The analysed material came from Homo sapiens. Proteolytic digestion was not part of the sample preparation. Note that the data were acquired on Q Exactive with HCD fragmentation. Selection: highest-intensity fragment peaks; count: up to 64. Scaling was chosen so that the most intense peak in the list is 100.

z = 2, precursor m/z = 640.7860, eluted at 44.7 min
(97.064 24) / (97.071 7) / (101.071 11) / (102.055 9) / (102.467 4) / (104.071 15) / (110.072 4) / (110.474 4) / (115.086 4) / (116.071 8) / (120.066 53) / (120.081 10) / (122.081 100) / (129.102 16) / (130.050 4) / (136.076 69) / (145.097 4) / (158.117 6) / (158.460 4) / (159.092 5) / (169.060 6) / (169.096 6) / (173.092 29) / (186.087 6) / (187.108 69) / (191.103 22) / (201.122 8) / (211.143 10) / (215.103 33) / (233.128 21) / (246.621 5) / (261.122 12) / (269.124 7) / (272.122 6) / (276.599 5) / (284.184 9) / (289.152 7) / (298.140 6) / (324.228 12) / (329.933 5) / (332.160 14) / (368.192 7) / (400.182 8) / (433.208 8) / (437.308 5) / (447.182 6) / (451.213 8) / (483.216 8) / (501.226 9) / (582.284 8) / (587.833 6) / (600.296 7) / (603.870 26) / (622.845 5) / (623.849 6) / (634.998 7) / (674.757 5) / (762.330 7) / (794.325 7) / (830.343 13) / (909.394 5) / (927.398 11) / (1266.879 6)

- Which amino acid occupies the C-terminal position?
  Threonine (T).

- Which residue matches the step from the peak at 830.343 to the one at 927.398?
  For a gap of 97.055, the match is proline (P), with residue mass 97.053.

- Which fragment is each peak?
  y1 +T at 120.066, y2 +A at 191.103, y4 +PY at 451.213, b2 +DV at 215.103, b3 +G at 272.122, b4 +Q at 400.182, b5 +T at 501.226, b6 +V at 600.296, b8 +DD at 830.343, b9 +P at 927.398, y1-H2O at 102.055, y2-H2O at 173.092, y4-H2O at 433.208, y7-H2O at 762.330, b5-H2O at 483.216, b6-H2O at 582.284, b9-H2O at 909.394, a2 at 187.108, internal GQ at 186.087, internal TV at 201.122, internal PY-CO at 233.128, internal PY at 261.122, internal PYA at 332.160, internal DPYA at 447.182, imm Q at 101.071, imm Y at 136.076

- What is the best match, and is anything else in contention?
  DVGQTVDDPYAT 99%

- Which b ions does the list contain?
  b2, b3, b4, b5, b6, b8 and b9.

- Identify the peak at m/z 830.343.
  The peak at m/z 830.343 is the ion b8, which here means the first 8 residues (DVGQTVDD), charge 1+.

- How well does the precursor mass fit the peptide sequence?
  The theoretical m/z is 640.7857, which gives an error of +0.5 ppm.